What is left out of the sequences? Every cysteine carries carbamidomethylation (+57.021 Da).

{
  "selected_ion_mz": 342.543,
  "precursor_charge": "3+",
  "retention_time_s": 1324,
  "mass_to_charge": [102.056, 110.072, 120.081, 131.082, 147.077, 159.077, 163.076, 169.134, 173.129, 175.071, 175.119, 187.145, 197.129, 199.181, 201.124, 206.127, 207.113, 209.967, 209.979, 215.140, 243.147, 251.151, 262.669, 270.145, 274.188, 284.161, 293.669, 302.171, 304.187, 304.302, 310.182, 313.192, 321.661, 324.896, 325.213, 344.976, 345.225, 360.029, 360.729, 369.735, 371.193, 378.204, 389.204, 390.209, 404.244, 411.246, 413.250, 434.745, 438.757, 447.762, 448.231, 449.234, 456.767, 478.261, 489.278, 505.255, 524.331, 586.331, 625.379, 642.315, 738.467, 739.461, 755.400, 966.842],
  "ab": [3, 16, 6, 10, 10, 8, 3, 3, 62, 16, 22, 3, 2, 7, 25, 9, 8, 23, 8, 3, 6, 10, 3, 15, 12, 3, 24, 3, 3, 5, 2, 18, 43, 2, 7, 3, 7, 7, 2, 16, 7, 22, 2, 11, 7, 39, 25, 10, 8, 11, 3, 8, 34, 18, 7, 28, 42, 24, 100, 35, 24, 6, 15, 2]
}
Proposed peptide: ISSLTLHVR
Probability: 99%
Other candidates: none found
Formula: C45H80N14O13 | Theoretical neutral mass: 1024.6029 Da | Bonds covered: 8 of 8 | Precursor neutral mass: 1024.607 Da | Order not shown by the fragments: none
Ion assignments: 110.072 is Imm-H; 147.077 is internal-SS-CO; 173.129 is a2; 175.071 is internal-SS; 175.119 is y1; 187.145 is internal-LT-CO; 197.129 is internal-LT-H2O; 201.124 is b2; 206.127 is y3^2; 215.140 is internal-LT; 251.151 is internal-LH; 262.669 is y4^2; 270.145 is b3-H2O; 274.188 is y2; 284.161 is internal-SLT-H2O; 302.171 is internal-SLT; 304.187 is y5-H2O^2; 313.192 is y5^2; 360.729 is y6-H2O^2; 369.735 is y6^2; 389.204 is internal-SSLT; 404.244 is y7-H2O^2; 411.246 is y3; 413.250 is y7^2; 447.762 is y8-H2O^2; 456.767 is y8^2; 524.331 is y4; 625.379 is y5; 738.467 is y6

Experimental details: The sample originates from Homo sapiens. Conditions of this sample: strain: U2OS; material: cells; method: Q Exactive HF; fraction: F6. Digestion protease: trypsin. Fragmentation method: HCD.